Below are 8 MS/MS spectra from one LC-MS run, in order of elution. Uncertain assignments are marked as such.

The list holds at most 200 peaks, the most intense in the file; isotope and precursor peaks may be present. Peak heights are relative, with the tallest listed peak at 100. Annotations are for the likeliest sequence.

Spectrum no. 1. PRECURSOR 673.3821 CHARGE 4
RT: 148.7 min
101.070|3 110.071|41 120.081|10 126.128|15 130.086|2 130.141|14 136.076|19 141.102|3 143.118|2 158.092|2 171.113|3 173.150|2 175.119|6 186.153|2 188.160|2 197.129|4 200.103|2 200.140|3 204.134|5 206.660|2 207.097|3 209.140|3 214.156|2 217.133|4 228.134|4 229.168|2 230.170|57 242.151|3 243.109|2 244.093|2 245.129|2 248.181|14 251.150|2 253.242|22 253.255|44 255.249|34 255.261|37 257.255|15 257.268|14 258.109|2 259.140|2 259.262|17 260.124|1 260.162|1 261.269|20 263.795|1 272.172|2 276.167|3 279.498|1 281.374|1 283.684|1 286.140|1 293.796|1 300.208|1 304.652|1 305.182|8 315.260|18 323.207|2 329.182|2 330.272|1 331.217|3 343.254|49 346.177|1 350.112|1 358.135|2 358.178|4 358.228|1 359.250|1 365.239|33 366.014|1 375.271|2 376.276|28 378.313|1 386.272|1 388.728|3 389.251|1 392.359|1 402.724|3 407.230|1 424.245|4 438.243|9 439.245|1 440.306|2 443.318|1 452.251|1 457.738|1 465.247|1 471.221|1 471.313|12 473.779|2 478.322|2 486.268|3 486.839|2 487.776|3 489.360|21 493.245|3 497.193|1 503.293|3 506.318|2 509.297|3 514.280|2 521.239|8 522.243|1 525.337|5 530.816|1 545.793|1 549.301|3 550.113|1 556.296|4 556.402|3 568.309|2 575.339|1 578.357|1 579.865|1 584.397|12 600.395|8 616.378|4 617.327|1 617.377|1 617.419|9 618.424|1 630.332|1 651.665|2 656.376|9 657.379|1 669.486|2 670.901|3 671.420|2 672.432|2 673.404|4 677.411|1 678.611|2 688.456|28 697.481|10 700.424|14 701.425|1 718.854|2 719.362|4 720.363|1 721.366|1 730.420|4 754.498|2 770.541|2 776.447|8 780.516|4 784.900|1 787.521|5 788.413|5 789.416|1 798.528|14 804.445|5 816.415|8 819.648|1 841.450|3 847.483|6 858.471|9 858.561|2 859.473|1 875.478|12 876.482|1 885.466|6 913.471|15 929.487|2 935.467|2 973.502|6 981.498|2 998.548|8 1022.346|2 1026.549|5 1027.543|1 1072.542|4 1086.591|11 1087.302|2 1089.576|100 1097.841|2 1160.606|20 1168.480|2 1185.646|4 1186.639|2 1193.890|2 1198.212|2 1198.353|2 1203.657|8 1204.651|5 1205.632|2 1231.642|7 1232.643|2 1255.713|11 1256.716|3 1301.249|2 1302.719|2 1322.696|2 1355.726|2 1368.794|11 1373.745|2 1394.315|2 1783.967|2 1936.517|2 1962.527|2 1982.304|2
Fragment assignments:
1089.576 → b8
230.170 → cleaved tag
110.071 → Imm-H
376.276 → y1
1160.606 → b9
126.128 → reporter
130.141 → reporter
875.478 → b6
438.243 → b6++
656.376 → b4-NH3
1203.657 → a10
776.447 → a5
1231.642 → b10
847.483 → a6
804.445 → b5
1204.651 → a10 isotope
525.337 → b3-NH3
1072.542 → b8-NH3
487.776 → b7++
402.724 → b5++
242.151 → int(AAV)
258.109 → int(DAA)
1232.643 → b10 isotope
286.140 → int(AVD)
359.250 → y1-NH3
386.272 → b1
657.379 → b4-NH3 isotope
876.482 → b6 isotope
Best match: (tmt)-RGVMMAVDAAVAHLK(tmt)SMSK(tmt) via the M+1 peak (prob. 0.60)
Observed mass: 2689.499 Da (M+1 peak)

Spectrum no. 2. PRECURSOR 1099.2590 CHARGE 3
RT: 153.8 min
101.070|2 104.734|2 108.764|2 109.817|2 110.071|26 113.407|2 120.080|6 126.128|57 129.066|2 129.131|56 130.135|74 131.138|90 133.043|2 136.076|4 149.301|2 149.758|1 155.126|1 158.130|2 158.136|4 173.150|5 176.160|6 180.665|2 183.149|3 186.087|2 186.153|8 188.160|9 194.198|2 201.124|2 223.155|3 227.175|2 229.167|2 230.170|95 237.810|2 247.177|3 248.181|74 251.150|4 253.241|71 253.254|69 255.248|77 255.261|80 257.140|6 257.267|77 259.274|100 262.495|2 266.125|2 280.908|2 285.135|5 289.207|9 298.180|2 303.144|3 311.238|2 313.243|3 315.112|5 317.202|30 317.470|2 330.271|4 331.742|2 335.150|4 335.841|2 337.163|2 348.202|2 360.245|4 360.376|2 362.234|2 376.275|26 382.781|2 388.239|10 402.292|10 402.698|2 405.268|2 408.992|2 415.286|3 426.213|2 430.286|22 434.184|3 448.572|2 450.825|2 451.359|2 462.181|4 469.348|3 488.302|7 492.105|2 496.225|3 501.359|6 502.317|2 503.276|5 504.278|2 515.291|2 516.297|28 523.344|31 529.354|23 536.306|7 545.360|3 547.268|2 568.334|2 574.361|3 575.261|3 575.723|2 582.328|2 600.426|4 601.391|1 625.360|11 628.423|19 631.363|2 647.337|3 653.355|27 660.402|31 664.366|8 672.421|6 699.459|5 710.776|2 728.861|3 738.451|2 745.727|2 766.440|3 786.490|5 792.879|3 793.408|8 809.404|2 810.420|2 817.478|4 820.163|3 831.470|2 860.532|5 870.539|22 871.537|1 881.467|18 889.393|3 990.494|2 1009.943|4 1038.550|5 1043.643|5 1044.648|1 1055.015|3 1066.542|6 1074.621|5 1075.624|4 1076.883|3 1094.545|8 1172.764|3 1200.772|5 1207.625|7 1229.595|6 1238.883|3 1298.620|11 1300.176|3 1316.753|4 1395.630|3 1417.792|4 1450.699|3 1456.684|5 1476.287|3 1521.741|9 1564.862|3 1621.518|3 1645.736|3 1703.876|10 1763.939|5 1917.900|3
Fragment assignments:
230.170 → cleaved tag
131.138 → reporter
130.135 → reporter
126.128 → reporter
129.131 → reporter
317.202 → b1
376.275 → y1
529.354 → b3
430.286 → b2
628.423 → b4
402.292 → a2
289.207 → a1
1094.545 → y7
793.408 → y4
664.366 → y3
1207.625 → y8
536.306 → y2
501.359 → a3
120.080 → Imm-F
786.490 → b6
699.459 → b5
1200.772 → b8
600.426 → a4
647.337 → y3-NH3
101.070 → Imm-Q
809.404 → y13-NH3++
133.043 → Imm-C(cam)
831.470 → b12++
Best match: (tmt)-SIVVASGK(tmt)PGC(cam)FIAGADIGMLEQC(cam)K(tmt) (prob. 0.90)
Modified residues: a TMT 6/10/11-plex tag on the N-terminus, a TMT 6/10/11-plex tag on K8, carbamidomethylation on C11, carbamidomethylation on C24 and a TMT 6/10/11-plex tag on K25 | Chemical formula: C136[13C]12H246N33[15N]3O41S3 | Theoretical neutral mass: 3294.7747 Da | Bonds covered: 14 of 24 | Observed mass: 3294.755 Da | Order not shown by the fragments: G7-K8, P9-F12, I13-D17, G19-L21

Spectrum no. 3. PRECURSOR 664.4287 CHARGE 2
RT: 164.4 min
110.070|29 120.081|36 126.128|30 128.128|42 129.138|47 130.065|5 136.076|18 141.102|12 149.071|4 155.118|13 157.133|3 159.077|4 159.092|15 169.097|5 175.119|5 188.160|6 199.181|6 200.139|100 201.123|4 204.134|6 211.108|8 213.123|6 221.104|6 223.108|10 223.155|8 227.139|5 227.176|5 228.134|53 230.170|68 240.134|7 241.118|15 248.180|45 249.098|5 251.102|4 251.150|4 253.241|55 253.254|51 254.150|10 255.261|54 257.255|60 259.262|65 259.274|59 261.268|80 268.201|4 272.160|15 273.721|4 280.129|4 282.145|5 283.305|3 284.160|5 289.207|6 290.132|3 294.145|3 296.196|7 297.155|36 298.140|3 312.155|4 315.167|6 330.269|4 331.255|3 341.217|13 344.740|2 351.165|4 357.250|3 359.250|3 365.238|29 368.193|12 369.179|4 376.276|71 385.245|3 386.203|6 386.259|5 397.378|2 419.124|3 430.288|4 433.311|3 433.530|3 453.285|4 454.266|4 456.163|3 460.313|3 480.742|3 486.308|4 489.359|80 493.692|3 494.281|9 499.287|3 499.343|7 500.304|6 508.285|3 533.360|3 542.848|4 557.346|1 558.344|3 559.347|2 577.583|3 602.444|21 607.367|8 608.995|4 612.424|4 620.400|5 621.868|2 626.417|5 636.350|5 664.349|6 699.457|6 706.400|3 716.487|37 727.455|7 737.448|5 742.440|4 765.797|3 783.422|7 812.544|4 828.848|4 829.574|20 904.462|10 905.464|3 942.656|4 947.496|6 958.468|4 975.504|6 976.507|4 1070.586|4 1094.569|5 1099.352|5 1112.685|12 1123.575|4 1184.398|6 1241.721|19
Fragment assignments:
200.139 → a2
489.359 → y2
376.276 → y1
230.170 → cleaved tag
228.134 → b2
129.138 → reporter
128.128 → reporter
716.487 → y4
297.155 → b3-H2O
126.128 → reporter
602.444 → y3
829.574 → y5
272.160 → int(ISA)
341.217 → int(LLN)
368.193 → b4-H2O
254.150 → int(ISA-H2O)
211.108 → b2-NH3
315.167 → b3
386.203 → b4
699.457 → y4-NH3
812.544 → y5-NH3
369.179 → b4-NH3
942.656 → y6
359.250 → y1-NH3
385.245 → int(ISAL)
298.140 → b3-NH3
499.287 → b5
Best match: NISALLNILK(tmt) (prob. 0.99)
Modified residues: a TMT 6/10/11-plex tag on K10 | Chemical formula: C58[13C]4H111N14[15N]O16 | Theoretical neutral mass: 1326.8438 Da | Bonds covered: 8 of 9 | Observed mass: 1326.843 Da | Order not shown by the fragments: N1-I2

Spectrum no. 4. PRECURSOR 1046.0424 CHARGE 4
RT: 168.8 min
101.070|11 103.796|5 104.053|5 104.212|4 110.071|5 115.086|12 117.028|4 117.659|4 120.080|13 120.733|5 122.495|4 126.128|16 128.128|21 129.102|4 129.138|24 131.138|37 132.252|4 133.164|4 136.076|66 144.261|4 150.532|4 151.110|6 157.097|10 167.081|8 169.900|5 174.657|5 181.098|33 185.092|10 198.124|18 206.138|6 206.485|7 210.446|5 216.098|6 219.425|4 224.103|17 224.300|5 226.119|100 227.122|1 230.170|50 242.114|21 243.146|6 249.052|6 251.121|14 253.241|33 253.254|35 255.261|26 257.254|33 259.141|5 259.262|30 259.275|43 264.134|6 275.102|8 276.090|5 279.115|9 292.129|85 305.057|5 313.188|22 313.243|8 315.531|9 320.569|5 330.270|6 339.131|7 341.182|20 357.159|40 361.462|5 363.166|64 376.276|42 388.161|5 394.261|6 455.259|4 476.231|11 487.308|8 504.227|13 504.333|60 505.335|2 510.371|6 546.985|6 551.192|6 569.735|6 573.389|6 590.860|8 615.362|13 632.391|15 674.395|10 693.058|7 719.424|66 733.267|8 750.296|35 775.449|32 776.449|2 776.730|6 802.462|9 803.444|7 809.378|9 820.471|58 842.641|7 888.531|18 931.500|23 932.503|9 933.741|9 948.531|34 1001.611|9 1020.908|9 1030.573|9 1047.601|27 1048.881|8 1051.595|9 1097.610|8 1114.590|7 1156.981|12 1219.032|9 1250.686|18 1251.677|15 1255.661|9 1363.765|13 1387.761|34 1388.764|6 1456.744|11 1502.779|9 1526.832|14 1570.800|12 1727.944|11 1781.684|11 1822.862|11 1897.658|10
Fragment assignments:
292.129 → b2
136.076 → Imm-Y
719.424 → y4
363.166 → b3
504.333 → y2
820.471 → y5
230.170 → cleaved tag
376.276 → y1
357.159 → int(PQM)
131.138 → reporter
750.296 → int(PQMFMD)
1387.761 → y11
948.531 → y6
129.138 → reporter
931.500 → y6-NH3
313.188 → int(QAI)
242.114 → int(PSG)
128.128 → reporter
341.182 → int(PSGV)
1250.686 → b9
224.103 → int(PSG-H2O)
126.128 → reporter
632.391 → y3
1526.832 → b11
504.227 → int(PQMF)
120.080 → Imm-F
615.362 → y3-NH3
1363.765 → b10
101.070 → Imm-Q
802.462 → y5-H2O
1030.573 → y7-NH3
932.503 → y6-NH3 isotope
1502.779 → y12
275.102 → b2-NH3
487.308 → y2-NH3
803.444 → y5-NH3
1388.764 → y11 isotope
264.134 → a2
104.053 → Imm-M
505.335 → y2 isotope
Best match: YQAITTNTK(tmt)IYFGNSIPQMFMDPSGVVQTSQQK(tmt) (prob. 0.90)
Modified residues: a TMT 6/10/11-plex tag on K9 and a TMT 6/10/11-plex tag on K33 | Chemical formula: C181[13C]8H296N44[15N]2O56S2 | Theoretical neutral mass: 4180.1379 Da | Bonds covered: 13 of 32 | Observed mass: 4180.140 Da | Order not shown by the fragments: Y1-Q2, I4-K9, F12-M21, P23-V27

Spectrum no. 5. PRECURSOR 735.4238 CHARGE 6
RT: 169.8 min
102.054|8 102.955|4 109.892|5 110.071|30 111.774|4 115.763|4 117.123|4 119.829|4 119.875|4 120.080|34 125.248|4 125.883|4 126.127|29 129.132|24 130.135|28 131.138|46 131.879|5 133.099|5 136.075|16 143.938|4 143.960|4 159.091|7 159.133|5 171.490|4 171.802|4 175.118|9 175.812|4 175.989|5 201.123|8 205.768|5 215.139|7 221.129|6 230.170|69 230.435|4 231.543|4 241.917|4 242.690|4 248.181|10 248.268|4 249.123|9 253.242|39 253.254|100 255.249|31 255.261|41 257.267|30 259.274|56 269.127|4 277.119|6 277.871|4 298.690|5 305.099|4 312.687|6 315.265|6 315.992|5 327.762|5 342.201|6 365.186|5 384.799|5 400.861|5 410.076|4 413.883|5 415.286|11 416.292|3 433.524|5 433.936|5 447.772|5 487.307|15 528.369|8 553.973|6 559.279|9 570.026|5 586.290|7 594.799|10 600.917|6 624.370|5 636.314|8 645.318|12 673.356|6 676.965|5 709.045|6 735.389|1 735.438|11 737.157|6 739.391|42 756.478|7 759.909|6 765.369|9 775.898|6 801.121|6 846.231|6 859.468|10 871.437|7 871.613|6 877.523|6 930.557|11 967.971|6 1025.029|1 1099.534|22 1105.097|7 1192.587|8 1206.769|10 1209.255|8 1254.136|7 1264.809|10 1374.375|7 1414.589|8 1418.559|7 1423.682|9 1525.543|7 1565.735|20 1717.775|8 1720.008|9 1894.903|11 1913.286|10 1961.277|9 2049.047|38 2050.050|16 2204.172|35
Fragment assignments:
230.170 → cleaved tag
131.138 → reporter
739.391 → b5
120.080 → Imm-F
110.071 → Imm-H
126.127 → reporter
130.135 → reporter
129.132 → reporter
1099.534 → b9-H2O
1565.735 → b13
136.075 → Imm-Y
487.307 → b3
645.318 → b11++
930.557 → y13++
594.799 → b10++
1206.769 → y6
559.279 → b9++
175.118 → y1
528.369 → int(LGK(tmt))
636.314 → b11-H2O++
102.054 → Imm-E
312.687 → b4++
342.201 → int(LID)
624.370 → b4
Best match: (tmt)-SLGHDYAGSATFELIDILGK(tmt)PIGDTVAMSK(tmt)K(tmt)VR via the M+1 peak (prob. 0.90)
Modified residues: a TMT 6/10/11-plex tag on the N-terminus, a TMT 6/10/11-plex tag on K20, a TMT 6/10/11-plex tag on K30 and a TMT 6/10/11-plex tag on K31 | Chemical formula: C187[13C]16H333N45[15N]4O56S | Theoretical neutral mass: 4405.4855 Da | Bonds covered: 10 of 32 | Observed mass: 4406.499 Da (M+1 peak) | Order not shown by the fragments: S1-G3, Y6-S9, F12-E13, L14-K20, P21-A27, M28-V32

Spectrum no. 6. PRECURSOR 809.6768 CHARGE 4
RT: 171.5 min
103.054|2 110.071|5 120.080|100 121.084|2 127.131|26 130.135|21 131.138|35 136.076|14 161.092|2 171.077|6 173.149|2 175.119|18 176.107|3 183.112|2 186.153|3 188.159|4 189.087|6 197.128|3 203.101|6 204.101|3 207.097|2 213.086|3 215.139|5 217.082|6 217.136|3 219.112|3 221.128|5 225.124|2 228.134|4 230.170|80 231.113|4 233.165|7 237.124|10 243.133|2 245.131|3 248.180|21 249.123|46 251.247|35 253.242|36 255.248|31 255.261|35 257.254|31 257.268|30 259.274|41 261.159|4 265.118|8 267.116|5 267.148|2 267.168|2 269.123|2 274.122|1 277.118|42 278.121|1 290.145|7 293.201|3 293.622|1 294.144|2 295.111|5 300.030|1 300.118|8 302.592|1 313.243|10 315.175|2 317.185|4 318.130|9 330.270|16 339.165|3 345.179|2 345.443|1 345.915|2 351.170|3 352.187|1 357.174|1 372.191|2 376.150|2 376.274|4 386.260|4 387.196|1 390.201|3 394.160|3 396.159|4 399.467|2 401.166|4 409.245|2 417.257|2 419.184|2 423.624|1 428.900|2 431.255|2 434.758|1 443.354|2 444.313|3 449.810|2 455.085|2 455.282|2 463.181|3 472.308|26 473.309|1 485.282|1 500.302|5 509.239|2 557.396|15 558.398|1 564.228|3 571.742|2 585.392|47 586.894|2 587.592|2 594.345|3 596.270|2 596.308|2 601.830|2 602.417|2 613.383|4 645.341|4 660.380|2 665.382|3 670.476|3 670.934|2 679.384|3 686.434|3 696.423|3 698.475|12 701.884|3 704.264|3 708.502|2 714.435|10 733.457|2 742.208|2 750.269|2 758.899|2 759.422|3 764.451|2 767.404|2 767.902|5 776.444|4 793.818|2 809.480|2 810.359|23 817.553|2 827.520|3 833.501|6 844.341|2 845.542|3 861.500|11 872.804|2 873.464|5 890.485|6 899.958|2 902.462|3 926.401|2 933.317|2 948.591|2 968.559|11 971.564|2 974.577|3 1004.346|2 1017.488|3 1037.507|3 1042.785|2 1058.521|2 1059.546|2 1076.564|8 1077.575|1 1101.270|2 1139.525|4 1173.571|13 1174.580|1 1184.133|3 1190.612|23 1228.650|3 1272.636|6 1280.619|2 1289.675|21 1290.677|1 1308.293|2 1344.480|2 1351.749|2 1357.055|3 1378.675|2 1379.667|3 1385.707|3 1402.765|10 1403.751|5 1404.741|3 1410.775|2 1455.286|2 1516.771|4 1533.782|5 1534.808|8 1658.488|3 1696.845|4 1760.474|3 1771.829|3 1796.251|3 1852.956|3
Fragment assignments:
120.080 → Imm-F
230.170 → cleaved tag
585.392 → int(LNK(tmt))
249.123 → a2
277.118 → b2
131.138 → reporter
127.131 → reporter
1190.612 → y7
130.135 → reporter
1289.675 → y8
175.119 → y1
136.076 → Imm-Y
1173.571 → y7-NH3
698.475 → int(LNK(tmt)L)
861.500 → b5
714.435 → int(ELNK(tmt))
1402.765 → y9
318.130 → int(TSE)
300.118 → int(TSE-H2O)
1076.564 → y6
290.145 → y2
833.501 → a5
890.485 → y5
1272.636 → y8-NH3
873.464 → y5-NH3
1533.782 → y10
645.341 → y8++
396.159 → int(TYM)
1696.845 → y11
776.444 → y4
1516.771 → y10-NH3
339.165 → int(ELN-H2O)
390.201 → b3
759.422 → y4-NH3
974.577 → b6
394.160 → int(ETY)
701.884 → y9++
431.255 → b5++
376.150 → int(ETY-H2O)
1059.546 → y6-NH3
121.084 → Imm-F isotope
419.184 → y3
767.404 → y10++
372.191 → b3-H2O
758.899 → y10-NH3++
509.239 → int(TYML)
357.174 → int(ELN)
278.121 → b2 isotope
1174.580 → y7-NH3 isotope
1290.677 → y8 isotope
1077.575 → y6 isotope
Best match: FELNK(tmt)LFTSETYMLVNWNK(tmt)EDR (prob. 0.99)
Modified residues: a TMT 6/10/11-plex tag on K5 and a TMT 6/10/11-plex tag on K19 | Chemical formula: C142[13C]8H229N33[15N]2O42S | Theoretical neutral mass: 3234.6789 Da | Bonds covered: 15 of 21 | Observed mass: 3234.678 Da | Order not shown by the fragments: F1-E2, N4-K5, F7-T11

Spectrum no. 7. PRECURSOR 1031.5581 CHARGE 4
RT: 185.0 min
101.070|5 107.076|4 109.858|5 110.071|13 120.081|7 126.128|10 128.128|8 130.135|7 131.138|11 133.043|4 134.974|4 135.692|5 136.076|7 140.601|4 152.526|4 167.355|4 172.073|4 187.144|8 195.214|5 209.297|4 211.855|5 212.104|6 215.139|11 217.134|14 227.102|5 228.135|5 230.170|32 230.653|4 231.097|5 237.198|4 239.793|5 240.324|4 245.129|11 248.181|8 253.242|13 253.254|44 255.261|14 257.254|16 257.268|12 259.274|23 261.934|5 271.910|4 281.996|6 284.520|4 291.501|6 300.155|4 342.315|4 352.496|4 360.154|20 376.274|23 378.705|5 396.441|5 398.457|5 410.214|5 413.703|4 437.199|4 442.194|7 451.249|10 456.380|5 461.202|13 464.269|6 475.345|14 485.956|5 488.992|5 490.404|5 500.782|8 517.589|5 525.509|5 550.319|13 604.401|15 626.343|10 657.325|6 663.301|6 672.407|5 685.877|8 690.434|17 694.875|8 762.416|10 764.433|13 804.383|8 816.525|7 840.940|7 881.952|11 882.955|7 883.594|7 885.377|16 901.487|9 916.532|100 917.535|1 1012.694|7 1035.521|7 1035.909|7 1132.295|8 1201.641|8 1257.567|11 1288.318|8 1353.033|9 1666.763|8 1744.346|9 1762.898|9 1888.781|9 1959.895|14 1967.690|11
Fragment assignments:
916.532 → y6
230.170 → cleaved tag
376.274 → y1
360.154 → int(PFD)
690.434 → y4
604.401 → b3
475.345 → y2
461.202 → int(PFDT)
110.071 → Imm-H
550.319 → b7++
764.433 → b4
881.952 → b13-H2O++
131.138 → reporter
126.128 → reporter
451.249 → b5++
1762.898 → b13-H2O
901.487 → b5
685.877 → b10-H2O++
694.875 → b10++
128.128 → reporter
500.782 → b6++
120.081 → Imm-F
136.076 → Imm-Y
130.135 → reporter
442.194 → int(PESQ)
101.070 → Imm-Q
133.043 → Imm-C(cam)
917.535 → y6 isotope
Best match: (tmt)-KFVC(cam)HVVSTTYQTIPFDTLTELLGNIPESQVK(tmt) (prob. 0.85); else K(tmt)FVC(cam)HVVSTTYQTIPFDTLTELLGNIPESQVK(tmt) (prob. 0.05)
Same sequence; the site is what is uncertain.
Modified residues: a TMT 6/10/11-plex tag on the N-terminus, carbamidomethylation on C4 and a TMT 6/10/11-plex tag on K32 | Chemical formula: C182[13C]8H302N42[15N]2O55S | Theoretical neutral mass: 4122.2117 Da | Bonds covered: 10 of 31 | Observed mass: 4122.203 Da | Order not shown by the fragments: K1-V3, S8-T10, Y11-I26, P27-E28, S29-Q30

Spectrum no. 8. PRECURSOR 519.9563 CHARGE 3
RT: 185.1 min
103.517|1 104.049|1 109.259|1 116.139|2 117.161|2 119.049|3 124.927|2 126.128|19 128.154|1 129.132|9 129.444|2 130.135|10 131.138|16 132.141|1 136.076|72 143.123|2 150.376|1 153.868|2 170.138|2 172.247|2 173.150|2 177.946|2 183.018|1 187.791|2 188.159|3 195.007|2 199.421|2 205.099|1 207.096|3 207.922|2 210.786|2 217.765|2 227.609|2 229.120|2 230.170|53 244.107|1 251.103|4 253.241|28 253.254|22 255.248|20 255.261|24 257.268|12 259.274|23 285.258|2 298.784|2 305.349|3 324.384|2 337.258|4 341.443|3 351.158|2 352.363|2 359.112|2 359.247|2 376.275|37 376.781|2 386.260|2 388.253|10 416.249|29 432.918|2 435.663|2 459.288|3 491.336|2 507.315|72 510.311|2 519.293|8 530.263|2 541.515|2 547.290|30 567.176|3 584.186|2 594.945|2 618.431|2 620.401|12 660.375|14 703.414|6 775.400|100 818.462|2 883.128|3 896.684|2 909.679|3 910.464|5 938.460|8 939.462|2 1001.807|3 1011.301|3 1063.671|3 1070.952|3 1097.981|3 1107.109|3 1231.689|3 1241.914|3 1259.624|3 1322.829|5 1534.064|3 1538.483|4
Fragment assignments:
775.400 → b4
507.315 → y2
136.076 → Imm-Y
230.170 → cleaved tag
376.275 → y1
547.290 → b2
416.249 → b1
126.128 → reporter
131.138 → reporter
660.375 → b3
620.401 → y3
388.253 → a1
130.135 → reporter
129.132 → reporter
938.460 → b5
910.464 → a5
939.462 → b5 isotope
359.247 → y1-NH3
229.120 → int(LD)
132.141 → reporter isotope
Best match: (tmt)-WMLDYLMK(tmt) (prob. 0.99)
Modified residues: a TMT 6/10/11-plex tag on the N-terminus and a TMT 6/10/11-plex tag on K8 | Chemical formula: C68[13C]8H118N12[15N]2O16S2 | Theoretical neutral mass: 1556.8501 Da | Bonds covered: 7 of 7 | Observed mass: 1556.847 Da | Order not shown by the fragments: none

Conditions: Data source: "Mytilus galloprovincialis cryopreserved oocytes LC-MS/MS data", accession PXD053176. Organism: Mytilus galloprovincialis. Conditions of this sample: material: oocytes; multiplexed conditions: seawater control, DMSO 1.5 M, ethylene glycol 1.5 M, each cryoprotectant with flash freezing or monitored slow freezing; fraction: 8. enzyme=trypsin. The data come from LTQ Orbitrap Elite.